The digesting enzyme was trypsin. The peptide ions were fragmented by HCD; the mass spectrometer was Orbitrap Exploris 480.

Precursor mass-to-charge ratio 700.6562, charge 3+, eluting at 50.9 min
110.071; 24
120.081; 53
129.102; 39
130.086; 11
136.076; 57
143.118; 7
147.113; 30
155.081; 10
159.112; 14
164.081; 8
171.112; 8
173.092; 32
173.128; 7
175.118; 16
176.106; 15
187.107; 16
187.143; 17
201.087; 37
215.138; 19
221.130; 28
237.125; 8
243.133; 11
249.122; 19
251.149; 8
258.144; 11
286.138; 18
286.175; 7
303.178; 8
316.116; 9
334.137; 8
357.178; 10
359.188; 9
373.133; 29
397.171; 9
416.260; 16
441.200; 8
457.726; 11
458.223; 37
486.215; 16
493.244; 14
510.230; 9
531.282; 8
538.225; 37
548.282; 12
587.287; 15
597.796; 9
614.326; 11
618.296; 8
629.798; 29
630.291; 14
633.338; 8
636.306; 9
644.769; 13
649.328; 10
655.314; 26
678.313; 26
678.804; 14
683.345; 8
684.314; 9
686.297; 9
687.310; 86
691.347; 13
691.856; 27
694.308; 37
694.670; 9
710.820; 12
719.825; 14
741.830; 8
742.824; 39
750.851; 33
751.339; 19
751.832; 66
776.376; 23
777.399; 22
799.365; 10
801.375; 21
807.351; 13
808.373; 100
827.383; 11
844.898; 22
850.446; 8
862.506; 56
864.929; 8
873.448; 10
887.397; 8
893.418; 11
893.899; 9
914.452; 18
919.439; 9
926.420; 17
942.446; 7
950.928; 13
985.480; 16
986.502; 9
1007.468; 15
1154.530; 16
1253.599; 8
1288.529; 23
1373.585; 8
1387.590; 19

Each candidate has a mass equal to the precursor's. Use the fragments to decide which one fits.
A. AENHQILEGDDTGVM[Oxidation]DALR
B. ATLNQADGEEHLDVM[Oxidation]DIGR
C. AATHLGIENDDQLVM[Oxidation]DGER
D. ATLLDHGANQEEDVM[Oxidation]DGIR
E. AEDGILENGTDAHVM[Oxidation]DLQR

Best fit: E
b and y ions matched: 4 for A, 4 for B, 1 for C, 3 for D and 16 for E.

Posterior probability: 90%
Annotated peaks: y13-NH3++ (742.824); a5 (458.223); b2 (201.087); a2 (173.092); y11++ (629.798); b4 (373.133); y5 (678.313); imm. H (110.071); y6 (777.399); y13++ (751.339); internal DGI (286.138); y7 (914.452); y1 (175.118); y3 (416.260); b5 (486.215); y8 (985.480); y8++ (493.244); y7++ (457.726); y5-CH4SO (614.326); y14-NH3++ (799.365); internal LEN (357.178); b3 (316.116); y11-CH4SO++ (597.796); prec-H2O+++ (694.670); y2 (303.178); y7-CH4SO (850.446); y4 (531.282)